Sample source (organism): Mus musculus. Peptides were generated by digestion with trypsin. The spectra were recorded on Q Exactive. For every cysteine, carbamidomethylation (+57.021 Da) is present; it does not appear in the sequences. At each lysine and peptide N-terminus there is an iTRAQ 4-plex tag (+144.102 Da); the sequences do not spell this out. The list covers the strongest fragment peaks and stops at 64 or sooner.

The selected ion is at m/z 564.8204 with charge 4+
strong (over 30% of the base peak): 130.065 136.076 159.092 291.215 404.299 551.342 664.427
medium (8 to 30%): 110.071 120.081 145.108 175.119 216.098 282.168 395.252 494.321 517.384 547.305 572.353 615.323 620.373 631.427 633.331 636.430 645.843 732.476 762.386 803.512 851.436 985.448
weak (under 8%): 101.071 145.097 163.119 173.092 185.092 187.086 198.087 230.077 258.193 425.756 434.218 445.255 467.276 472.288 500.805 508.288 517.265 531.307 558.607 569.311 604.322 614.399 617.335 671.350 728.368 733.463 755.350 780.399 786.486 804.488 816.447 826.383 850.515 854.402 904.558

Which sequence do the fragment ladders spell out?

Precursor neutral mass is 2255.252 Da (m/z 564.8204, charge state 4+).

In the y series, reading runs from the C-terminus and begins at water plus a proton (19.018):
y1 291.215: +272.197 = K(+144.10)
y2 404.299: +113.084 = L/I
y3 517.384: +113.085 = L/I
y4 631.427: +114.043 = N
y5 732.476: +101.049 = T
y6 803.512: +71.036 = A
y7 904.558: +101.046 = T
From the final y ion to the whole peptide (MH+): 1351.70 = a gap (residues unknown)

Start at 1.007 (a proton) and follow the b series from the N-terminus:
b1 282.168: +281.161 = H with the terminal +144.10
b2 395.252: +113.084 = L/I
b3 494.321: +99.069 = V
b4 551.342: +57.021 = G
b5 664.427: +113.085 = L/I

Between the cleavages of b 664.427 and y 904.558, by the precursor mass: 688.28 = a gap (residues unknown)

These singly charged ions give only part of the sequence: HLVGL[688.28]TATNLLK. Leu and Ile weigh the same, so both are written L.

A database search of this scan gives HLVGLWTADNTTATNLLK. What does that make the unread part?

688.28 = WTADNT (calculated 688.282)
The peptide's calculated mass is 2255.252 Da.

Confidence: 99%
Identified fragments: 291.215 is y1 | 404.299 is y2 | 517.384 is y3 | 631.427 is y4 | 732.476 is y5 | 803.512 is y6 | 904.558 is y7 | 282.168 is b1 | 395.252 is b2 | 494.321 is b3 | 551.342 is b4 | 664.427 is b5 | 425.756 is b6 2+ | 569.311 is b9 2+ | 614.399 is y4-NH3 | 786.486 is y6-NH3 | 467.276 is b7-H2O 2+ | 617.335 is b10-H2O 2+ | 636.430 is a5 | 145.097 is internal TA-CO | 173.092 is internal TA | 198.087 is internal NT-H2O | 216.098 is internal NT | 230.077 is internal DN | 110.071 is imm. H | 159.092 is imm. W | 145.108 is intact tag